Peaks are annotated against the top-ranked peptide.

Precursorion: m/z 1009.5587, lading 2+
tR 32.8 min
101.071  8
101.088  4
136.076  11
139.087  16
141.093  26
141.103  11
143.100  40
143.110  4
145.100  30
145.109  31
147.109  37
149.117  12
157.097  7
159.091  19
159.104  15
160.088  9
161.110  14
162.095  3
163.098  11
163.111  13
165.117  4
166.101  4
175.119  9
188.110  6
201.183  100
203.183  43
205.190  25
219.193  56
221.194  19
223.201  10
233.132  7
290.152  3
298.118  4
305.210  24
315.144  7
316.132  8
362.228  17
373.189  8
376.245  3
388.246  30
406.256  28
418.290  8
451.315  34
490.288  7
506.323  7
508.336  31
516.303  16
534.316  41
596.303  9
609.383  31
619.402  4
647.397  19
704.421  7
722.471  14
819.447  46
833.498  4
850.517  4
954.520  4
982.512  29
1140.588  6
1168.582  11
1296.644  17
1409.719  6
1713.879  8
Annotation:
imm(Q) 101.071
imm(Y) 136.076
imm(W) 159.091
tag ion 305.210
b1 406.256
y1 451.315
a2 506.323
y2 508.336
b2-H2O 516.303
b2 534.316
y3 609.383
a3 619.402
b3 647.397
b4 704.421
y4 722.471
b5 819.447
y5-NH3 833.498
y5 850.517
a6 954.520
b6 982.512
a7 1140.588
b7 1168.582
b8 1296.644
b9 1409.719
Rank 1: (+304.21)-TQLGDYWQITGK(+304.21)
Confidence: 0.99
Next best: none close
PTMs: an iTRAQ 8-plex tag on the N-terminus and an iTRAQ 8-plex tag on K12
Matched intensity: 39%
Cleavages seen: 11 of 11
Protein match: Phosphoribosylformylglycinamidine synthase subunit PurL (purL, B0JV28)
Taxon: Microcystis aeruginosa
Precursor neutral mass: 2017.103 Da

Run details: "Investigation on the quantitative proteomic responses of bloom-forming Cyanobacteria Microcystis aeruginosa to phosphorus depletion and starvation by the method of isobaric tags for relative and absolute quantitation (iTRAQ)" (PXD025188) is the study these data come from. The material is from Microcystis aeruginosa. Recorded for this sample: strain: FACHB-905; material: cells; medium: BG-11 with varied phosphorus; time: 7 days; mixed conditions: phosphorus 5.4 mg/L (2 replicates), 0.054 mg/L (3 replicates), 0 mg/L (3 replicates); fraction: SCX fraction 6. The digesting enzyme was trypsin. Mass spectrometer Q Exactive HF, fragmentation HCD.